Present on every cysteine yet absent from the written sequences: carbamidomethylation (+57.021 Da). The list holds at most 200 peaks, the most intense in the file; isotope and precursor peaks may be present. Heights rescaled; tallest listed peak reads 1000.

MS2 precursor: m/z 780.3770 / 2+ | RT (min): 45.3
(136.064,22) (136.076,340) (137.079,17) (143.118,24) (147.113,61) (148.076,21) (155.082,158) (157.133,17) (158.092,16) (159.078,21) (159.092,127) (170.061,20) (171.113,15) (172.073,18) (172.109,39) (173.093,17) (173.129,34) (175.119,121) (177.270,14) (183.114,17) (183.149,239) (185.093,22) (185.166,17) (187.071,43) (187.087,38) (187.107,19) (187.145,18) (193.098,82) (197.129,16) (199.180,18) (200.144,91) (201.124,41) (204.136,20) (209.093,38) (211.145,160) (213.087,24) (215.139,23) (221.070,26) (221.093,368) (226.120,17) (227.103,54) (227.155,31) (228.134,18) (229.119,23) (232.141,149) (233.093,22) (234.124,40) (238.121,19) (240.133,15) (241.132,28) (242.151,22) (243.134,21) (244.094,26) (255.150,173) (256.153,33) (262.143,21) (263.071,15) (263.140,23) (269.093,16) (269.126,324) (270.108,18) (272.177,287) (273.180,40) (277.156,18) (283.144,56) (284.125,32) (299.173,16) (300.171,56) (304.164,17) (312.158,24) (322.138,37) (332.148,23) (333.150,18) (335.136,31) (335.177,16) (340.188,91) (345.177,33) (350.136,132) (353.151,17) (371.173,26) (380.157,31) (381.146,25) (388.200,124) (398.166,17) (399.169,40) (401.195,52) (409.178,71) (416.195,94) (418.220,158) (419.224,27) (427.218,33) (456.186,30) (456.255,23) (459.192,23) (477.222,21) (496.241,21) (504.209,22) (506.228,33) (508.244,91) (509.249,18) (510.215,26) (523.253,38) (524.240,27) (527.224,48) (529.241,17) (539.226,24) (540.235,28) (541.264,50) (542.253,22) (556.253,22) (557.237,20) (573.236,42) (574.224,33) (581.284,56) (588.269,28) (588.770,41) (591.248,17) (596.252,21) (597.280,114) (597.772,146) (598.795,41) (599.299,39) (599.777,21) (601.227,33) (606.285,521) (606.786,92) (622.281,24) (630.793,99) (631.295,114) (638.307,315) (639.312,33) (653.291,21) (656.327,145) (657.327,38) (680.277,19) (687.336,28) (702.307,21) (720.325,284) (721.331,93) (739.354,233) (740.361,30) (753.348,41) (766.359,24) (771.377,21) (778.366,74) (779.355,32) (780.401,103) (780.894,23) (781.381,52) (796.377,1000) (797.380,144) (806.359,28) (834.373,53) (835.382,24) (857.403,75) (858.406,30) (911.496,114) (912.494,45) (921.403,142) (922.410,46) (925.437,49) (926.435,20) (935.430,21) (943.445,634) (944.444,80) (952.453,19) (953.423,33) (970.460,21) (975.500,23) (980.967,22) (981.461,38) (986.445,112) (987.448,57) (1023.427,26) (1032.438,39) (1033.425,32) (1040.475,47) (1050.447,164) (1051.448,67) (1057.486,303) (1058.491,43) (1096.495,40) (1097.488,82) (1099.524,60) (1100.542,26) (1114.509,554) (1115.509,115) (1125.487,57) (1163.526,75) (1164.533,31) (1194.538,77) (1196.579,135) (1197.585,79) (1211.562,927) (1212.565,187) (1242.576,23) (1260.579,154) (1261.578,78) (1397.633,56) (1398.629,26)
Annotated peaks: 147.113 y1 +K, 262.143 y2 +N[Deamidated], 409.178 y3 +M[Oxidation], 508.244 y4 +V, 720.325 y6 +PD, 834.373 y7 +N, 921.403 y8 +S, 1050.447 y9 +E, 1163.526 y10 +L, 1260.579 y11 +P, 630.793 y11(2+), 687.336 y12(2+) +L, 300.171 b2 +WL, 345.177 y3-CH4SO, 656.327 y6-CH4SO, 857.403 y8-CH4SO, 986.445 y9-CH4SO, 1032.438 y9-H2O, 1033.425 y9-NH3, 1099.524 y10-CH4SO, 1196.579 y11-CH4SO, 1242.576 y11-H2O, 598.795 y11-CH4SO(2+), 622.281 y11-NH3(2+), 272.177 a2, 771.377 precursor-H2O(2+), 159.092 imm(W), 273.180 a2 M+1, 509.249 y4 M+1, 599.299 y11-CH4SO(2+) M+1, 631.295 y11(2+) M+1, 657.327 y6-CH4SO M+1, 721.331 y6 M+1, 835.382 y7 M+1, 858.406 y8-CH4SO M+1, 922.410 y8 M+1, 987.448 y9-CH4SO M+1, 1051.448 y9 M+1, 1164.533 y10 M+1, 1197.585 y11-CH4SO M+1, 1261.578 y11 M+1
Assignment: WLPLESNPDVM[Oxidation]N[Deamidated]K (very likely, 90%)
Precursor error: +3.7 ppm
Intensity explained: 21%
Bond coverage: 11 of 12
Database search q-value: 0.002
Precursor neutral mass: 1558.739 Da
Order taken from the database: P8-D9

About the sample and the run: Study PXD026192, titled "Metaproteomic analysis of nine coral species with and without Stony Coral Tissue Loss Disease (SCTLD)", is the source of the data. Sample details: organism: Pseudodiploria clivosa; material: coral nubbin (tissue with skeleton). Proteins were subjected to digestion with trypsin. Spectra from Orbitrap Fusion Lumos.